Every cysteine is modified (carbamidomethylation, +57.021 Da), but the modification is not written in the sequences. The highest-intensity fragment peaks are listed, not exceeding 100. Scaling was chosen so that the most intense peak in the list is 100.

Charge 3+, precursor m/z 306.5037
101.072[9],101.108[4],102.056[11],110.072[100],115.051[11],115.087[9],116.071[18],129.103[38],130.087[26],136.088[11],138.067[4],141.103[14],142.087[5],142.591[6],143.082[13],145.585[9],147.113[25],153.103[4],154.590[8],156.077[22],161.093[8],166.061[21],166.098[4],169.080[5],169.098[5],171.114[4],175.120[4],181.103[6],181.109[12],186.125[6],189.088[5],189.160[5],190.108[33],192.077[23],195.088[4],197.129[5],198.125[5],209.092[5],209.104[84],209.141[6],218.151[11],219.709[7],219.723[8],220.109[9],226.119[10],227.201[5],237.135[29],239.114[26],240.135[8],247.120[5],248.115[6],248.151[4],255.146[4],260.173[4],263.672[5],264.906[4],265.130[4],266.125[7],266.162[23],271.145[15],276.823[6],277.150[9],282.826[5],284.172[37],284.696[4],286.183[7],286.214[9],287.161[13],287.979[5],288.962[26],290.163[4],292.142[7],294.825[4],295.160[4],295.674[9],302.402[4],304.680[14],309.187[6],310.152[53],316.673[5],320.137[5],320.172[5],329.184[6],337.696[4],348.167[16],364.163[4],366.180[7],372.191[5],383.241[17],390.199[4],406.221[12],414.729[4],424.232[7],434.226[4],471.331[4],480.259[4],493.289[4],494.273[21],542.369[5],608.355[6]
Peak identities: 147.113 y1 +K; 284.172 y2 +H; 142.591 y2^2+; 383.241 y3 +V; 608.355 y5 +PQ; 304.680 y5^2+; 282.826 y7^3+ +HT; 209.104 b2 +AH; 310.152 b3 +T; 129.103 y1-H2O; 130.087 y1-NH3; 266.162 y2-H2O; 493.289 y4-H2O; 494.273 y4-NH3; 414.729 y7-H2O^2+; 292.142 b3-H2O; 181.109 a2; 101.072 Imm-Q; 101.108 Imm-K; 110.072 Imm-H
Peptide call: AHTPQVHK
Match confidence: 0.99
Precursor mass error: +1.5 ppm | Bond coverage: 6 of 7 | Protein: Large ribosomal subunit protein uL30m (MRPL30, Q8TCC3) | Protein positions: 94-101 | Observed mass: 916.489 Da | Stretches of unproven order: P4-Q5

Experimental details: In terms of species, the sample is from Homo sapiens. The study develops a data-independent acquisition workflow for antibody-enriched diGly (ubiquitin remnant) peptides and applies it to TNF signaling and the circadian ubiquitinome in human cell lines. Sample conditions: strain: U2OS; material: cells; treatment: MG132 (proteasome inhibitor); dose: 10 µM; time: 4 h; medium: DMEM with 10% fetal bovine serum; extract: diGly (K-ε-GG) antibody enrichment; fraction: pool P1. Protease: trypsin. These are HCD spectra acquired on Q Exactive.